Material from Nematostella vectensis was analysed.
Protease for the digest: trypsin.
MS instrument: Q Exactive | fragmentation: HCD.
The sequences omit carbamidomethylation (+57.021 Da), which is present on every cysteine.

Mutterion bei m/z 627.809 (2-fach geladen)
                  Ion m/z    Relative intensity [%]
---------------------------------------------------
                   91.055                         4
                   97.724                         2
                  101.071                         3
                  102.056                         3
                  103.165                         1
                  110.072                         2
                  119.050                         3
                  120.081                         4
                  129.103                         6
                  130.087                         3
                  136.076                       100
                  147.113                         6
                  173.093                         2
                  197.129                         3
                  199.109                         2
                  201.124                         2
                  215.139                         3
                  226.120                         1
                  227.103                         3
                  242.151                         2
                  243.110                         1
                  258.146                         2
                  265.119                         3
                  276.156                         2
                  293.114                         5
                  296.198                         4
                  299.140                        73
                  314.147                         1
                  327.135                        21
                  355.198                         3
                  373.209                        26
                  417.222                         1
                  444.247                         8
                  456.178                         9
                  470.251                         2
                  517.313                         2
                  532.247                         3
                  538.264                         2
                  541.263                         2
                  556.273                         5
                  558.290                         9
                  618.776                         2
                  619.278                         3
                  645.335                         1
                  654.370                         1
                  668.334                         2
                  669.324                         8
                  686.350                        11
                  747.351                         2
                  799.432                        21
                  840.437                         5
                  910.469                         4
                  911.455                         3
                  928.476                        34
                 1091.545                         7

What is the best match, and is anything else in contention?
YYEIQNAPEK
Estimated confidence: near certain, 99%

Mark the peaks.
101.071 immonium Q; 102.056 immonium E; 129.103 y1-H2O; 130.087 y1-NH3; 136.076 immonium Y; 147.113 y1; 199.109 PE-CO internal; 227.103 PE internal; 242.151 IQ internal; 243.110 QN internal; 258.146 y2-H2O; 265.119 YE-CO internal; 276.156 y2; 293.114 YE internal; 299.140 a2; 314.147 QNA internal; 327.135 b2; 355.198 y3-H2O; 373.209 y3; 444.247 y4; 456.178 b3; 541.263 y5-NH3; 558.290 y5; 668.334 y6-H2O; 669.324 y6-NH3; 686.350 y6; 799.432 y7; 910.469 y8-H2O; 911.455 y8-NH3; 928.476 y8; 1091.545 y9

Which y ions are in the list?
y1, y2, y3, y4, y5, y6, y7, y8 and y9.

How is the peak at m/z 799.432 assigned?
The signal at m/z 799.432 corresponds to y7, namely the last 7 residues (IQNAPEK), charge 1+.